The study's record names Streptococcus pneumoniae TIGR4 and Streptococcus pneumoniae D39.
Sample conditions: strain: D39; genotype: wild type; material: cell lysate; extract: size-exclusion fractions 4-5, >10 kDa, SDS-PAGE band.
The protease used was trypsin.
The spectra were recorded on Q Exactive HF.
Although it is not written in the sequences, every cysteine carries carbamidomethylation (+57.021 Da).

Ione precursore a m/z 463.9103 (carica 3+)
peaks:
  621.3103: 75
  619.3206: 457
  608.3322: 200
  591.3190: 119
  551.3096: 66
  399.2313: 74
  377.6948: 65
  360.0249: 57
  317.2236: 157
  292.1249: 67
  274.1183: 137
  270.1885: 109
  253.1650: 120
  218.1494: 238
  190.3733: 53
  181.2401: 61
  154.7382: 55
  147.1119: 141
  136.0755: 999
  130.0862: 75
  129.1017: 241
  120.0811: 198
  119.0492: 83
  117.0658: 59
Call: LREYGYGSFVAK
Confidence: almost certain
Other candidates: none found
Mods: none
Mass error: +0.2 ppm
Explained intensity: 89%
Cleavages seen: 8 of 11
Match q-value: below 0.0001
Protein match: DNA-directed RNA polymerase subunit beta' (rpoC, Q04IK7)
Species: Streptococcus pneumoniae
Neutral mass: 1388.709 Da
Annotation: 120.0811 = imm(F), 129.1017 = y1-H2O, 130.0862 = y1-NH3, 136.0755 = imm(Y), 147.1119 = y1, 218.1494 = y2, 253.1650 = b2-NH3, 270.1885 = b2, 274.1183 = internal GSF-H2O, 292.1249 = internal GSF, 317.2236 = y3, 377.6948 = y7-NH3++, 399.2313 = b3, 551.3096 = y5, 591.3190 = y6-NH3, 608.3322 = y6, 619.3206 = b5